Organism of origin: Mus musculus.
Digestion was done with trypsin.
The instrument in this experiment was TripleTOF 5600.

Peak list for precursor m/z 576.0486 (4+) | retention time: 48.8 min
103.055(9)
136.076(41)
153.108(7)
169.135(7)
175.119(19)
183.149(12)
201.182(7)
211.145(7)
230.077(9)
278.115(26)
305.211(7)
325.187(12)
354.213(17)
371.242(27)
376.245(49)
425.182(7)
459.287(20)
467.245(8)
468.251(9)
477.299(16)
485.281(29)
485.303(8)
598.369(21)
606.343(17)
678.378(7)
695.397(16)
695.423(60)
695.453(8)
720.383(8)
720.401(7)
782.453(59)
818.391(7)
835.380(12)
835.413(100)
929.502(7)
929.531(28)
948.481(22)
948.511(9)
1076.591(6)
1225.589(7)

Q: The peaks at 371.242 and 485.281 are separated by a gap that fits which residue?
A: The step is 114.039; asparagine (N) has residue mass 114.043 and matches it.

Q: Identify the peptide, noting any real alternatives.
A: {"(itraq8)-ATENDIYNFFSPLNPVR": "very high"}

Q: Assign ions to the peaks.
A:
* 136.076 = immonium Y
* 175.119 = y1
* 183.149 = int PL-CO
* 211.145 = int PL
* 230.077 = int ND
* 278.115 = int YN
* 305.211 = whole tag
* 325.187 = int PLN
* 354.213 = y3-NH3
* 371.242 = y3
* 376.245 = b1
* 425.182 = int YNF
* 459.287 = b2-H2O
* 468.251 = y4-NH3
* 477.299 = b2
* 485.281 = y4
* 598.369 = y5
* 606.343 = b3
* 695.423 = y6
* 720.383 = b4
* 782.453 = y7
* 818.391 = b5-NH3
* 835.413 = b5
* 929.531 = y8
* 948.481 = b6
* 1076.591 = y9
* 1225.589 = b8